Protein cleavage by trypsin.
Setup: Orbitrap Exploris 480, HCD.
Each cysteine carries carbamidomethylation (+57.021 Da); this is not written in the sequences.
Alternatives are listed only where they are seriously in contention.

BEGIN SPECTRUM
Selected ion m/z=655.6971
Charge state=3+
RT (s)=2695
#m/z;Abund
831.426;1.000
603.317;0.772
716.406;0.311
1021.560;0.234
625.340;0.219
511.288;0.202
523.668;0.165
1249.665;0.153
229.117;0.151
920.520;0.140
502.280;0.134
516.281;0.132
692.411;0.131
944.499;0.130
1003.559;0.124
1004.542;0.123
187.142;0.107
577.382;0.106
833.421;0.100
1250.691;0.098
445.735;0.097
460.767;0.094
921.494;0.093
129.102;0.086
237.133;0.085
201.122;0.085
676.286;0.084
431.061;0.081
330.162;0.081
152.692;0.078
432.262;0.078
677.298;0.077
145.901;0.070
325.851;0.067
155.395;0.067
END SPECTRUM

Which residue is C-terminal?
Arginine [R].

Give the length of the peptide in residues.
Residue count: 17.

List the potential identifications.
KVHVIDLDTIDISNLNR (confidence 99%)

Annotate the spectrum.
831.426 y7, 603.317 y5, 716.406 y6, 1021.560 b9, 625.340 b11 2+, 511.288 b9 2+, 1249.665 b11, 229.117 int ID, 920.520 b8, 502.280 b9-H2O 2+, 516.281 y4, 692.411 b6, 944.499 y8, 1003.559 b9-H2O, 1004.542 b9-NH3, 577.382 b5, 460.767 b8 2+, 237.133 int VH, 201.122 int IS, 330.162 int LDT

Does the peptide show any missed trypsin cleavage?
1: after K1.

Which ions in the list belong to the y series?
y4, y5, y6, y7 and y8.

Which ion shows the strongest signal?
It is y7 at m/z 831.426: the last 7 residues (DISNLNR), charge 1+.